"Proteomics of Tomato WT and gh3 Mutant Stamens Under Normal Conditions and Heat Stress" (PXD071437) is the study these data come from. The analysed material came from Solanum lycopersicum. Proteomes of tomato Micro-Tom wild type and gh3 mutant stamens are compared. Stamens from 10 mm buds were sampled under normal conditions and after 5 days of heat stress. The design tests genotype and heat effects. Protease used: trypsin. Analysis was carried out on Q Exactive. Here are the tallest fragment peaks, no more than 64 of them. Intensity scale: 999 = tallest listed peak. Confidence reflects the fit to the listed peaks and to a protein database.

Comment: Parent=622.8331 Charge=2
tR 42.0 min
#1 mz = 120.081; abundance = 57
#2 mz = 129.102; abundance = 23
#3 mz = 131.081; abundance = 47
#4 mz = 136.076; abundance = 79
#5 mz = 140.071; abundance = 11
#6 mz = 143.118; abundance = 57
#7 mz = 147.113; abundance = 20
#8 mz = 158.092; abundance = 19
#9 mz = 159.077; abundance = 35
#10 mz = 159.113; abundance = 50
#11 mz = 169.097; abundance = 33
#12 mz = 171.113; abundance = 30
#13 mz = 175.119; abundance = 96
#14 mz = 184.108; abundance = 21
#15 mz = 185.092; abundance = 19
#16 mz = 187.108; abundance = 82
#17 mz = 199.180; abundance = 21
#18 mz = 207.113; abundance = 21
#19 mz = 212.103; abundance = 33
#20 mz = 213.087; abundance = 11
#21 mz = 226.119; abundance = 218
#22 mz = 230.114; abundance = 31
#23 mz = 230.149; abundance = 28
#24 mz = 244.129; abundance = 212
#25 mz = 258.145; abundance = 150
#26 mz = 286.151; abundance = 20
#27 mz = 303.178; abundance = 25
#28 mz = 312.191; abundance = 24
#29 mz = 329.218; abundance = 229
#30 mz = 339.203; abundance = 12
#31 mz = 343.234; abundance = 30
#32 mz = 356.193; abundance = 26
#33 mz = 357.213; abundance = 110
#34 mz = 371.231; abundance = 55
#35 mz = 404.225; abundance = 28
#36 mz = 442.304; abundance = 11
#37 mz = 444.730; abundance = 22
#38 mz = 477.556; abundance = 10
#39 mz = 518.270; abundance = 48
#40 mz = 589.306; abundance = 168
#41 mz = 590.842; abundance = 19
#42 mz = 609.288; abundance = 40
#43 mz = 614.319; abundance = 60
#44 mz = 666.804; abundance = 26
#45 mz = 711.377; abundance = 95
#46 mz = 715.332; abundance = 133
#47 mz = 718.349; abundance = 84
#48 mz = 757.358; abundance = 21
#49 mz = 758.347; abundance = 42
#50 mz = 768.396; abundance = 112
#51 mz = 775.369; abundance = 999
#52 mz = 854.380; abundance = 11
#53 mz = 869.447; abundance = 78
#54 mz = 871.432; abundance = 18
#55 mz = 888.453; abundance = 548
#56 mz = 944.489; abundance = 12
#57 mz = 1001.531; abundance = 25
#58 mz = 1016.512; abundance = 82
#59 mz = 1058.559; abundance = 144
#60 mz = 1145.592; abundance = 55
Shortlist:
1. VSGLIGEANTQR (confidence 0.99)
Modified residues: none
Theoretical neutral mass: 1243.6521 Da
Matched intensity: 76%
Protein: Cutin-deficient 1 protein (CD1, G1DEX3)
Residues: 140-151
Protein's organism: Solanum lycopersicum
Order not shown by the fragments: none
Peaks accounted for: 143.118 = int. GL-CO, 158.092 = y1-NH3, 159.113 = a2, 169.097 = b2-H2O, 171.113 = int. GL, 175.119 = y1, 187.108 = b2, 226.119 = b3-H2O, 244.129 = b3, 258.145 = int. SGL, 286.151 = y2-NH3, 303.178 = y2, 329.218 = a4, 339.203 = b4-H2O, 357.213 = b4, 371.231 = int. SGLI, 404.225 = y3, 444.730 = y8(2+), 518.270 = y4, 589.306 = y5, 614.319 = p-NH3(2+), 718.349 = y6, 757.358 = y7-H2O, 758.347 = y7-NH3, 775.369 = y7, 871.432 = y8-NH3, 888.453 = y8, 1001.531 = y9, 1058.559 = y10, 1145.592 = y11
Probable second peptide in the scan: QTFTGPPENVR/2 at m/z 623.31, with 230.114 = b2, 711.377 = y6, 768.396 = y7, 869.447 = y8, 1016.512 = y9